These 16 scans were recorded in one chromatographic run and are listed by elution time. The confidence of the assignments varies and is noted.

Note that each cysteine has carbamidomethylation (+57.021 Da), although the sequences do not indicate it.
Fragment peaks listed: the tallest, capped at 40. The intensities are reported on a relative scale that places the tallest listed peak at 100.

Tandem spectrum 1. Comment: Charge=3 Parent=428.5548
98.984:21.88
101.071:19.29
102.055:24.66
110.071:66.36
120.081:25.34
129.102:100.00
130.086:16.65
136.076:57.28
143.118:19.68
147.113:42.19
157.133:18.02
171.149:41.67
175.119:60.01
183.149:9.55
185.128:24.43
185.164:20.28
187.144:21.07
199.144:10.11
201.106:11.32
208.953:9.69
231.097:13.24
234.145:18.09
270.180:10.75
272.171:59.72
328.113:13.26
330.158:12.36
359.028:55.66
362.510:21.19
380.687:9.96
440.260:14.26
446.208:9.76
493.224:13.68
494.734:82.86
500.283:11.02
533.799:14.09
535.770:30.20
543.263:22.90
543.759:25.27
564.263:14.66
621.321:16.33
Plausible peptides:
- VVPPMGEEGGRR, high
Molecular formula: C53H90N18O17S | Bonds covered: 5 of 11
Explained peaks:
  102.055 Imm-E
  171.149 a2
  175.119 y1
  199.144 b2
  330.158 y9(3+)
  362.510 y10(3+)
  380.687 y7(2+)
  446.208 y8(2+)
  494.734 y9(2+)
  543.263 y10(2+)

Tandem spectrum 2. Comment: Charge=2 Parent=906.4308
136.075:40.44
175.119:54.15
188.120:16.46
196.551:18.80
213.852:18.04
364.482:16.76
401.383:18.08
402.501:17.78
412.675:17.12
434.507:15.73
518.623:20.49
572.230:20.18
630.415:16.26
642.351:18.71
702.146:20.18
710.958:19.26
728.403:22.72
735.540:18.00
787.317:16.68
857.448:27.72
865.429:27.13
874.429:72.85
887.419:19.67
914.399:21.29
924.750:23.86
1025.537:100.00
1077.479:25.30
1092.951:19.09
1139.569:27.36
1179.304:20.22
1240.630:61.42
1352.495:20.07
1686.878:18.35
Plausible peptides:
- M(ox)MVGHTNPAEAQPGTVR, low
- MM(ox)VGHTNPAEAQPGTVR, low
Explained peaks, assuming the first:
  175.119 y1
  572.230 b5
  728.403 y7
  787.317 b7
  857.448 y8
  874.429 parent-64(2+)
  1025.537 y10
  1139.569 y11
  1240.630 y12

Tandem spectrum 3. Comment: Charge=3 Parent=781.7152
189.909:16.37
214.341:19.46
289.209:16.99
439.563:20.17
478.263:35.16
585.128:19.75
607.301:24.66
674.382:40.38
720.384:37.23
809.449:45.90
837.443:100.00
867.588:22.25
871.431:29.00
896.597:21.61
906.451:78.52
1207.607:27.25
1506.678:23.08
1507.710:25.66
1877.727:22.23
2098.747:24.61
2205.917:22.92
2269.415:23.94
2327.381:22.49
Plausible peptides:
- RLTTTTYPTDGTEGELETTTR, high
Molecular formula: C97H159N27O40 | Bonds covered: 7 of 20
Explained peaks:
  478.263 y4
  607.301 y5
  674.382 b6
  720.384 y6
  809.449 a7
  837.443 b7
  906.451 y8
  1207.607 b11
  1506.678 y14

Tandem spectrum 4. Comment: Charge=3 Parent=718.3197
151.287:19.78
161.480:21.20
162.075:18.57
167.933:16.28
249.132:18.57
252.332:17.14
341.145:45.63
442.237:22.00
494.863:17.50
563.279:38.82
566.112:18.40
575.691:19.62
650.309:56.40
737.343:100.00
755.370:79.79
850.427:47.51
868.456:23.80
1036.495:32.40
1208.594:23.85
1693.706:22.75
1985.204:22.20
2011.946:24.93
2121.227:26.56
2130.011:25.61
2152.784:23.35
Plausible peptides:
- ESQQEQAGAGMDALSSAETSR, high
Molecular formula: C83H137N27O38S | Bonds covered: 5 of 20
Explained peaks:
  563.279 y5
  650.309 y6
  737.343 y7
  850.427 y8
  1036.495 y10

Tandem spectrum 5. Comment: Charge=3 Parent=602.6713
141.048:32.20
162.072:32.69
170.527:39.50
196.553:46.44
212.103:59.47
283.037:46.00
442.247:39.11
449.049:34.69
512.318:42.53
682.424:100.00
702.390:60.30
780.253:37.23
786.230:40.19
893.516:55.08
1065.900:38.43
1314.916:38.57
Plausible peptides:
- RLLELGPNPNVAQQTR, high
Molecular formula: C77H132N26O24 | Bonds covered: 4 of 15
Explained peaks:
  512.318 b4
  682.424 b6
  702.390 y6
  893.516 b8

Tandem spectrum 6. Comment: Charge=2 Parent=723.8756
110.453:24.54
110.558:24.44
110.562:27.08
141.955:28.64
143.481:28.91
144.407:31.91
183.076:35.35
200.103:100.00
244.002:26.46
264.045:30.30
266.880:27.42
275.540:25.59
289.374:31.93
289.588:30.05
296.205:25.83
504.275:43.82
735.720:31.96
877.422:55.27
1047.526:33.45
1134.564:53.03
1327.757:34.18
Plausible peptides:
- AQLSGLGQELSSEK, high
Molecular formula: C60H103N17O24 | Bonds covered: 4 of 13
Explained peaks:
  183.076 b2-17
  200.103 b2
  877.422 y8
  1047.526 y10
  1134.564 y11

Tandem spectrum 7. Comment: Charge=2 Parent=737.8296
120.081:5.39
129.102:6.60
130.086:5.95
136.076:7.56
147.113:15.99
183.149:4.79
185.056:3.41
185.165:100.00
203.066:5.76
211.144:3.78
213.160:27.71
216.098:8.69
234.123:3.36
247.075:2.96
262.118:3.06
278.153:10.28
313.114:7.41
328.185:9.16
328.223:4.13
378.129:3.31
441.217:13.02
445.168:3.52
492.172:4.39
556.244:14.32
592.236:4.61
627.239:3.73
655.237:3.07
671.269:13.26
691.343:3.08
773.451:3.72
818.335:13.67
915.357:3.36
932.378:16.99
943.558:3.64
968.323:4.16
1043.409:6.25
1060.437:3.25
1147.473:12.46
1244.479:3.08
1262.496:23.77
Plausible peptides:
- LVDSQNFDDYMK, very high
Molecular formula: C64H95N15O23S | Bonds covered: 10 of 11
Explained peaks:
  120.081 Imm-F
  129.102 y1-18
  130.086 y1-17
  136.076 Imm-Y
  147.113 y1
  185.056 int(DS-18)
  185.165 a2
  203.066 int(DS)
  213.160 b2
  216.098 int(SQ)
  234.123 int(NF-28)
  262.118 int(NF)
  278.153 y2
  328.185 b3
  378.129 int(FDD)
  441.217 y3
  445.168 int(DSQN)
  492.172 int(NFDD)
  556.244 y4
  671.269 y5
  818.335 y6
  915.357 y7-17
  932.378 y7
  1043.409 y8-17
  1060.437 y8
  1147.473 y9
  1244.479 y10-18
  1262.496 y10

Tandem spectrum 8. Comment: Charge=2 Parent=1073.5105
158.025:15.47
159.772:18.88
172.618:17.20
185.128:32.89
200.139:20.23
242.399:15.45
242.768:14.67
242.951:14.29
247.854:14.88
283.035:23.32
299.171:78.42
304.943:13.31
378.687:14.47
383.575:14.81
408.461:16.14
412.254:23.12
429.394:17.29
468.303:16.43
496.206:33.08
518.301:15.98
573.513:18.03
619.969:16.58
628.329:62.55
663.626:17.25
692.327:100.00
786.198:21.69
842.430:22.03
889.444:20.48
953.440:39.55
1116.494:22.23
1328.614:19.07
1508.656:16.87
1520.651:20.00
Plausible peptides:
- AINISQQSTSYGGFPVDSM(ox)K, high
Molecular formula: C92H144N24O33S | Bonds covered: 8 of 19
Explained peaks:
  185.128 b2
  299.171 b3
  412.254 b4
  496.206 y4
  628.329 y6-64
  692.327 y6
  842.430 b8
  889.444 y9-64
  953.440 y9
  1116.494 y10

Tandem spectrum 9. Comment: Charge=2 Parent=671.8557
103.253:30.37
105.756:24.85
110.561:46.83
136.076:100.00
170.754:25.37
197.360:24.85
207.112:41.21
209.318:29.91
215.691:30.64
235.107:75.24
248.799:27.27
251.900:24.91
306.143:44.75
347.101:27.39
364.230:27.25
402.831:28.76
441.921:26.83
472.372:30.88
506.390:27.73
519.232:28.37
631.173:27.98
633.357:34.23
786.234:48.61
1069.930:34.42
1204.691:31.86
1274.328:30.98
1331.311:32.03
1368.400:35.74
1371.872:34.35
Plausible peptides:
- YAALYQPLFEK, high
Molecular formula: C66H95N13O17 | Bonds covered: 3 of 10
Explained peaks:
  136.076 Imm-Y
  207.112 a2
  235.107 b2
  306.143 b3
  633.357 y5

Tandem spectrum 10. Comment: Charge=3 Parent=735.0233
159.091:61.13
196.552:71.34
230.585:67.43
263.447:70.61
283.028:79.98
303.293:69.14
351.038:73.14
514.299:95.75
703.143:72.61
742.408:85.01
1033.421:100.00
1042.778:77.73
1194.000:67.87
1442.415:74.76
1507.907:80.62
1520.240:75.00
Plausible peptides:
- WTRPDMMDVTEVEVELPR, low
Explained peaks:
  159.091 Imm-W
  514.299 y4
  742.408 y6
  1033.421 b8

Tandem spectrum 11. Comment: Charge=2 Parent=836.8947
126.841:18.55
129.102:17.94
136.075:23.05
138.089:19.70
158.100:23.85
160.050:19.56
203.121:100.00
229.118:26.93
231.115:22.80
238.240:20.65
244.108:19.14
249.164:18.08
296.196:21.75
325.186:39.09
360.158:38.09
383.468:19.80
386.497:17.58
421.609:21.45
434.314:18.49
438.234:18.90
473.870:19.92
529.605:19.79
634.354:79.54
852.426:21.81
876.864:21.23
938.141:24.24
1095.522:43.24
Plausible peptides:
- MVEFAGWSMPVQYK, high
Molecular formula: C78H113N17O20S2 | Bonds covered: 6 of 13
Explained peaks:
  129.102 y1-18
  136.075 Imm-Y
  203.121 a2
  229.118 int(VE)
  231.115 b2
  244.108 int(GW)
  325.186 int(PVQ)
  360.158 b3
  438.234 y3
  634.354 y5
  852.426 y7
  1095.522 y9

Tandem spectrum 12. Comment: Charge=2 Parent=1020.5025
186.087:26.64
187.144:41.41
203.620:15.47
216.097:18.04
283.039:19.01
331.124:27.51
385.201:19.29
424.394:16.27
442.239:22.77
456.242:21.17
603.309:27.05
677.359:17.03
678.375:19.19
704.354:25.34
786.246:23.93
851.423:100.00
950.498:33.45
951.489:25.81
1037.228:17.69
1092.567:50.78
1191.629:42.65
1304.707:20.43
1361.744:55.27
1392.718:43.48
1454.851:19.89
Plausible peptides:
- ANNTDYGLVAAVFTNDINK, very high
Molecular formula: C89H138N24O31 | Bonds covered: 9 of 18
Explained peaks:
  186.087 b2
  216.097 int(NT)
  331.124 int(NTD)
  603.309 y5
  704.354 y6
  851.423 y7
  950.498 y8
  1092.567 y10
  1191.629 y11
  1304.707 y12
  1361.744 y13

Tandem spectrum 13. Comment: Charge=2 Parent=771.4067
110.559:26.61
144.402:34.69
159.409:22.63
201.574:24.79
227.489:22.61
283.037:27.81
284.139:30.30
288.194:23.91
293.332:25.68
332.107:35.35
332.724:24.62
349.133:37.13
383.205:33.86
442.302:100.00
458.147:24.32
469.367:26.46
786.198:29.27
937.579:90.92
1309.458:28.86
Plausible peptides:
- TDDCLPWVLPVVK, high
Molecular formula: C71H112N16O20S | Bonds covered: 3 of 12
Explained peaks:
  332.107 b3
  383.205 int(PWV)
  442.302 y4
  937.579 y8

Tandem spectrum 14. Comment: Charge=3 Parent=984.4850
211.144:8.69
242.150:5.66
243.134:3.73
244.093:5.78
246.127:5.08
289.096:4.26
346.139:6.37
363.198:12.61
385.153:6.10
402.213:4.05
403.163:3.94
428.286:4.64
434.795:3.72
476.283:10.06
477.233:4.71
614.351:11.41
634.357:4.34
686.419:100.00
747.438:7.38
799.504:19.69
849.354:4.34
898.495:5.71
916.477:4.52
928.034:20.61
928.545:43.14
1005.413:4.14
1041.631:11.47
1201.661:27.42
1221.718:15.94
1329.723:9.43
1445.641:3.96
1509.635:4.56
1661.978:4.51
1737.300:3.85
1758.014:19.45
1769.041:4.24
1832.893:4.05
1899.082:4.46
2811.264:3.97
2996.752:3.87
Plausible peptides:
- VSGWGNTM(ox)SSVSGDQLQCLEIPILSTR, high
Molecular formula: C124H203N35O44S2 | Bonds covered: 10 of 26
Explained peaks:
  211.144 int(IP)
  242.150 int(QL)
  243.134 int(LE)
  244.093 int(DQ)
  289.096 int(QC)
  363.198 y3
  385.153 int(CLE-18)
  403.163 int(CLE)
  476.283 y4
  686.419 y6
  799.504 y7
  849.354 b8
  928.545 y8
  1005.413 b10-18
  1041.631 y9
  1201.661 y10
  1329.723 y11
  1509.635 b15

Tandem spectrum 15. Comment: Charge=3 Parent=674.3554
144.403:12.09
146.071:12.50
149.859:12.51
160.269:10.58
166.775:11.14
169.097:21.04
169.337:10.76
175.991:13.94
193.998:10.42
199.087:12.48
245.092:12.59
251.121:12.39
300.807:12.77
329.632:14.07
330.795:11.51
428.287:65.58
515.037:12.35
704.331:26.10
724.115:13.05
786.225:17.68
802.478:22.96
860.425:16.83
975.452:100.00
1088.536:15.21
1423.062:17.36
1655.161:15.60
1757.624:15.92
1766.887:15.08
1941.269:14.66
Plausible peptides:
- DGFREVVGDLMFNIPAIK, high
Molecular formula: C92H145N23O26S | Bonds covered: 6 of 17
Explained peaks:
  169.097 int(PA)
  428.287 y4
  704.331 b6
  802.478 y7
  860.425 b8
  975.452 b9
  1088.536 b10

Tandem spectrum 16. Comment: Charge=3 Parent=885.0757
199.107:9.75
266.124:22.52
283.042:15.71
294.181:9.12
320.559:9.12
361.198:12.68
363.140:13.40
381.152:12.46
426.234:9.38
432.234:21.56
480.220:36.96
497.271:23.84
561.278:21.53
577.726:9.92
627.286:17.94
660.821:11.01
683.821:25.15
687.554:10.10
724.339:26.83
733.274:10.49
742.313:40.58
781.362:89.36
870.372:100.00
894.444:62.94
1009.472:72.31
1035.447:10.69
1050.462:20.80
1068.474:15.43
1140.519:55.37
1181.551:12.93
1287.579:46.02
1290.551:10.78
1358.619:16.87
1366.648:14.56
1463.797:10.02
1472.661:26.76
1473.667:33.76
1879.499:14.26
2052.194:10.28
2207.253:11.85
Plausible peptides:
- HQDVFDQPTLNAFMDLGYEAWR, very high
Molecular formula: C120H169N31O36S | Bonds covered: 18 of 21
Explained peaks:
  199.107 int(PT)
  266.124 b2
  361.198 y2
  363.140 b3-18
  381.152 b3
  426.234 int(PTLN)
  432.234 y3
  480.220 b4
  497.271 int(PTLNA)
  561.278 y4
  627.286 b5
  683.821 b12(2+)
  724.339 y5
  742.313 b6
  781.362 y6
  870.372 b7
  894.444 y7
  1009.472 y8
  1050.462 b9-18
  1068.474 b9
  1140.519 y9
  1181.551 b10
  1287.579 y10
  1358.619 y11
  1366.648 b12
  1472.661 y12
  1473.667 y12 iso1

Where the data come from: The sample was taken from Sparus aurata. The sample was digested using trypsin. Spectra from Q Exactive.